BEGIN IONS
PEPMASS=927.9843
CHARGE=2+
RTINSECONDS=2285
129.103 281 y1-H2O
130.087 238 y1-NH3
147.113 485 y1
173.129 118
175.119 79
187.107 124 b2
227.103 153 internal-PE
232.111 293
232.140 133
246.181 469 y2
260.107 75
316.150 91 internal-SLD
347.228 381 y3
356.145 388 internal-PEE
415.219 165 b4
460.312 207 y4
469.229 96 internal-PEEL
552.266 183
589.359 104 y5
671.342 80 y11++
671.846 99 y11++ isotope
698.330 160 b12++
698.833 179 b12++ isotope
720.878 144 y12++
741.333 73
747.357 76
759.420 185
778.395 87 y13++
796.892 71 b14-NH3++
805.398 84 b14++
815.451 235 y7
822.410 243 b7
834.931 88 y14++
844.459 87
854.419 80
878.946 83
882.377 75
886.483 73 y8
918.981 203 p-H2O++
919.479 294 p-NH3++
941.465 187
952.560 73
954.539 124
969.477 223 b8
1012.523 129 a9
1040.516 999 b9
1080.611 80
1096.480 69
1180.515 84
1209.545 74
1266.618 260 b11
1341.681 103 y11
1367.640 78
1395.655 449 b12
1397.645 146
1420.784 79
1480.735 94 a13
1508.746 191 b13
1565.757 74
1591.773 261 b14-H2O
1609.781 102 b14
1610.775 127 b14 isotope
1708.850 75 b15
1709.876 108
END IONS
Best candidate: VSLDVNH[Carbamidomethyl]FAPEELTVK (prob. 75%)

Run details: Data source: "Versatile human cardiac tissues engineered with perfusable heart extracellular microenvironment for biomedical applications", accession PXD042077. Source organism: Sus scrofa domesticus. Experimental condition: material: decellularized heart extracellular matrix hydrogel. Digestion protease: trypsin. Mass spectrometer Q Exactive HF, fragmentation HCD.